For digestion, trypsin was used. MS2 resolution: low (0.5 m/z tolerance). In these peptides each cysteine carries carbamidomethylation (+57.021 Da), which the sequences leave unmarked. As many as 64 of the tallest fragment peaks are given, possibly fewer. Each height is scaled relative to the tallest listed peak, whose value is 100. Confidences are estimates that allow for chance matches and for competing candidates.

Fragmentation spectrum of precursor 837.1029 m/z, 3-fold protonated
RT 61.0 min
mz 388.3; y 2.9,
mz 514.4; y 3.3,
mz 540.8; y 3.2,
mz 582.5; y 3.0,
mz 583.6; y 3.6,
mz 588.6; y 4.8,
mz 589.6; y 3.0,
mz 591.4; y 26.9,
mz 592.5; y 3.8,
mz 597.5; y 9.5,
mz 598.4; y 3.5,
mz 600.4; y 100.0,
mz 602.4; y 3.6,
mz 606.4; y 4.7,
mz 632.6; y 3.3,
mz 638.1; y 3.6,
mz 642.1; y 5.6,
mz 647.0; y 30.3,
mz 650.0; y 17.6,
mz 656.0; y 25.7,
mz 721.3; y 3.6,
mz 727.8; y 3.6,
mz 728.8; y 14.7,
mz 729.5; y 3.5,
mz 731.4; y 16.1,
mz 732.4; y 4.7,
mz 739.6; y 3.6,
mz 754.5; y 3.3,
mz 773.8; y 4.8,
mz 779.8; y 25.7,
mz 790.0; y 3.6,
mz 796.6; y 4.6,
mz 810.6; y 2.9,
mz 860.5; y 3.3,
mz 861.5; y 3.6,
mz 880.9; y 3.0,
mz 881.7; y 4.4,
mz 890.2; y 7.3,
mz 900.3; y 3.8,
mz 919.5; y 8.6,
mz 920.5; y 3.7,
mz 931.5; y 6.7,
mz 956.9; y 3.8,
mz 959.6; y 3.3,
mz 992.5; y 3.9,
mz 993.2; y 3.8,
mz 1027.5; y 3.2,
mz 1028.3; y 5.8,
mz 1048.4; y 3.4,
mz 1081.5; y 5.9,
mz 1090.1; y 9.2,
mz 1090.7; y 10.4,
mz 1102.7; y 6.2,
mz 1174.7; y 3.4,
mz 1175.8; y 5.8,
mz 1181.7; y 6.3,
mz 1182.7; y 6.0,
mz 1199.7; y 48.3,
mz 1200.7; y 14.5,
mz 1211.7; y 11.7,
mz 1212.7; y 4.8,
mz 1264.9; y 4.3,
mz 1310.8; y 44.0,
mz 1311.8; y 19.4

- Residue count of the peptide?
  Residue count: 24.

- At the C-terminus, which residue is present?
  That is lysine (K).

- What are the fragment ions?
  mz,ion
388.3,y(4)+
591.4,y(12)-H2O++
597.5,b(11)-H2O++
600.4,y(12)++
602.4,y(6)+
647.0,b(12)-H2O++
650.0,y(13)++
656.0,b(12)++
731.4,y(7)+
732.4,y(7)+ 13C
790.0,b(15)++
890.2,b(17)++
931.5,y(9)+
1090.1,y(21)++
1102.7,y(11)+
1199.7,y(12)+
1200.7,y(12)+ 13C
1211.7,b(11)+
1212.7,b(11)+ 13C
1310.8,b(12)+
1311.8,b(12)+ 13C

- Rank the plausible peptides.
  DNTPAVIHYSIVPGNTVEVDVAAK
Reliability: 99%
Lower-ranked matches: -